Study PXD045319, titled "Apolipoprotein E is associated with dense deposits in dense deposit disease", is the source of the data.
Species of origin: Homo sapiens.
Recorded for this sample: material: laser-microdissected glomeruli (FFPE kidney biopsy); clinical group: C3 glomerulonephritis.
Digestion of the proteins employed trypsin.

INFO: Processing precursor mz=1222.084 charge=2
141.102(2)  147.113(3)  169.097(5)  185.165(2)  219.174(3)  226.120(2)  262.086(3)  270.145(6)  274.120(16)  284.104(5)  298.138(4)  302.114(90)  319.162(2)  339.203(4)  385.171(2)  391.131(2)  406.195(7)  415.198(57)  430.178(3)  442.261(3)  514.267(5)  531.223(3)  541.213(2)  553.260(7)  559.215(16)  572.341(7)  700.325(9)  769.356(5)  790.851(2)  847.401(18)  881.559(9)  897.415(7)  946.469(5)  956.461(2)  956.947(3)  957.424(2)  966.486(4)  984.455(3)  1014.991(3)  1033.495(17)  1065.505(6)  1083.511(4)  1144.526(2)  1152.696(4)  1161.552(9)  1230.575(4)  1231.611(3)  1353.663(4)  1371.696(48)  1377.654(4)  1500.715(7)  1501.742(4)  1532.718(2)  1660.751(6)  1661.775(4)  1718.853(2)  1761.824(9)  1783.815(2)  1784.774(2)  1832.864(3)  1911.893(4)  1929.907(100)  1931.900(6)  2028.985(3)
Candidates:
1) DWLVPATC[+57.0215]EPIQSVFFFSGDK (prob. 0.99)
Formula: C114H163N25O33S; Theoretical neutral mass: 2442.1566 Da; From protein: Vitronectin (VTN, P04004); Protein positions: 423-443; Protein's organism: Homo sapiens; Observed mass: 2442.153 Da; Peptide ends: one end was not made by the enzyme; Order not shown by the fragments: D1-W2, P10-I11, G19-D20
Peak assignments:
int. PA-CO: 141.102
y1: 147.113
int. PA: 169.097
int. TC[+57.0215]: 262.086
int. PAT: 270.145
a2: 274.120
b2-H2O: 284.104
b2: 302.114
y3: 319.162
int. PIQ: 339.203
int. TC[+57.0215]E: 391.131
y4: 406.195
b3: 415.198
int. PATC[+57.0215]: 430.178
b4: 514.267
y5: 553.260
int. PATC[+57.0215]E: 559.215
y6: 700.325
y7: 847.401
y8: 946.469
y17-H2O 2+: 956.461
y17-NH3 2+: 956.947
y18 2+: 1014.991
y9: 1033.495
y10-NH3: 1144.526
y10: 1161.552
y12-H2O: 1353.663
y12: 1371.696
y13: 1500.715
y14: 1660.751
y15: 1761.824
y16: 1832.864
y17-H2O: 1911.893
y17: 1929.907
y18: 2028.985